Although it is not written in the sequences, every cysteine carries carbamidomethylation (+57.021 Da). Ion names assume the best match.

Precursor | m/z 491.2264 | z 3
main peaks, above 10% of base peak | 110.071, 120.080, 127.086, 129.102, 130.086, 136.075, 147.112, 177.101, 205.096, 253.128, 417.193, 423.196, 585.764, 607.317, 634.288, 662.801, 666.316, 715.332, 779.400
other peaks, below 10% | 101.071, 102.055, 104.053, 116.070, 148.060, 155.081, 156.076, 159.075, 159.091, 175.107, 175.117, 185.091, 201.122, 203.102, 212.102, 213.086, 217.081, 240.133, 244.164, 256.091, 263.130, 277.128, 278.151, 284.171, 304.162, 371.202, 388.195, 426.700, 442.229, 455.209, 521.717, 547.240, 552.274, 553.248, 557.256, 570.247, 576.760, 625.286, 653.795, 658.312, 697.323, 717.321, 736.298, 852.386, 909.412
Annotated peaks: y1 147.112 | y2 284.171 | y3 371.202 | y6 658.312 | y7 715.332 | y8 852.386 | y8++ 426.700 | y9 909.412 | y9++ 455.209 | y11++ 557.256 | y12++ 585.764 | y13++ 634.288 | y13+++ 423.196 | y14++ 662.801 | b2 205.096 | y1-H2O 129.102 | y1-NH3 130.086 | y7-H2O 697.323 | y12-H2O++ 576.760 | y13-H2O++ 625.286 | y14-H2O++ 653.795 | a2 177.101 | int(GP-CO) 127.086 | int(GP) 155.081 | int(GT) 159.075 | int(GPG) 212.102 | int(ES) 217.081 | int(PGGFGH) 553.248 | immonium E 102.055 | immonium H 110.071 | immonium F 120.080
Shortlist:
#1 FGPGGFGHGGTESHK, almost certain, 99%
Formula: C65H90N20O20; Precursor error: -4.5 ppm; Explained intensity: 67%; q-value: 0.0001; Measured neutral mass: 1470.657 Da; Termini: one end was not made by the enzyme; Order not shown by the fragments: G5-F6, G10-E12

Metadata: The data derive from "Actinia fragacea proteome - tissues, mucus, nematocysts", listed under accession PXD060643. Organism of origin: Actinia fragacea. Sample details: extract: SDT buffer protein extract, trypsin digest. Proteins were cut into peptides with trypsin. The peptide ions were fragmented by HCD; the mass spectrometer was Q Exactive HF.